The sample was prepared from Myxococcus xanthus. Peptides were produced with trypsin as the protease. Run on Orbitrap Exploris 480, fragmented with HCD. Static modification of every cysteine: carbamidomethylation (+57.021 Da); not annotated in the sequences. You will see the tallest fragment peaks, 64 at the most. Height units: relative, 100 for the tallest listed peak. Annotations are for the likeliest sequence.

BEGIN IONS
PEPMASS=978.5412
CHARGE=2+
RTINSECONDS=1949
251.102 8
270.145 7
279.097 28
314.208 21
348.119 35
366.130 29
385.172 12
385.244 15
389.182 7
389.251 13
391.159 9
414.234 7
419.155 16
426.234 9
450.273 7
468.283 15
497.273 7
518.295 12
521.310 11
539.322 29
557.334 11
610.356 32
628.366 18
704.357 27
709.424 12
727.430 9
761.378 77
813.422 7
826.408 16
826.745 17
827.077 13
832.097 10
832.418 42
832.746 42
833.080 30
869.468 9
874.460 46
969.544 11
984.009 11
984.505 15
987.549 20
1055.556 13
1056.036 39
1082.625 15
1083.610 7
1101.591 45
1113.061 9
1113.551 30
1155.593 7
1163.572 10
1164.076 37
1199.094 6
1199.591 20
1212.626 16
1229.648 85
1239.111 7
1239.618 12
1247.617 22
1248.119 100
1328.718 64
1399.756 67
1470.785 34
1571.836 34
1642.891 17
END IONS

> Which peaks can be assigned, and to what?
y3 389.25, y4 518.30, y6 704.36, y7 761.38, y8 874.46, y9 987.55, y10 1101.59, y11 1229.65, y12 1328.72, y13 1399.76, y14 1470.79, y15 1571.84, y16 1642.89, b3 314.21, b4 385.24, b6 557.33, b7 628.37, b8 727.43, b10 969.54, b11 1082.63, y11-NH3 1212.63, y16-NH3^2+ 813.42, y17-H2O^2+ 869.47, b5-H2O 468.28, b6-H2O 539.32, b7-H2O 610.36, b8-H2O 709.42

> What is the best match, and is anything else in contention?
TVIATAAVQNLLGGEETIR
Chance of being right: 0.99